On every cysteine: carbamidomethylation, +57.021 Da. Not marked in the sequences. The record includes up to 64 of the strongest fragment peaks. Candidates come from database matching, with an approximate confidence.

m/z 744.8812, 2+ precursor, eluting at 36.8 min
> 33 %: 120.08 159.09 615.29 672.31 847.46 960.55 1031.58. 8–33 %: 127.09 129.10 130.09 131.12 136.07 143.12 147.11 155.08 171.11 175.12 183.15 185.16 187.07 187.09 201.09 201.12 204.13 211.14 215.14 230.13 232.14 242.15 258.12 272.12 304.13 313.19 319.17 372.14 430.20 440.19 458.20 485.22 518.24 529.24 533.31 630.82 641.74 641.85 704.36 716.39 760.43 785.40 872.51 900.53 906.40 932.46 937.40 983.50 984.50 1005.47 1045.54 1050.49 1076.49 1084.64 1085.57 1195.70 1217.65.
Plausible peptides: {"GDVTALFLGPPGCGK": 0.99}
Calculated monoisotopic mass: 1487.7443 Da
Matched intensity: 26%
Bonds covered: 9 of 14
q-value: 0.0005
Protein match: Immunity related GTPase Q (IRGQ, A0A8C0SIP4)
Location: 6-20
Protein's organism: Canis lupus
Peaks accounted for: {"672.31": "y7", "615.29": "y6", "120.08": "F immonium", "129.10": "y1-H2O", "785.40": "y8", "272.12": "b3", "932.46": "y9", "1217.65": "y12", "147.11": "y1", "1045.54": "y10", "518.24": "y5", "204.13": "y2", "704.36": "b7", "130.09": "y1-NH3"}

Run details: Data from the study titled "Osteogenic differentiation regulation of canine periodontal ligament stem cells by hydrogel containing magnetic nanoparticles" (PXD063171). Species of origin: Canis lupus lupus. The sample: material: periodontal ligament stem cells. Proteins were subjected to digestion with trypsin. MS used: Q Exactive.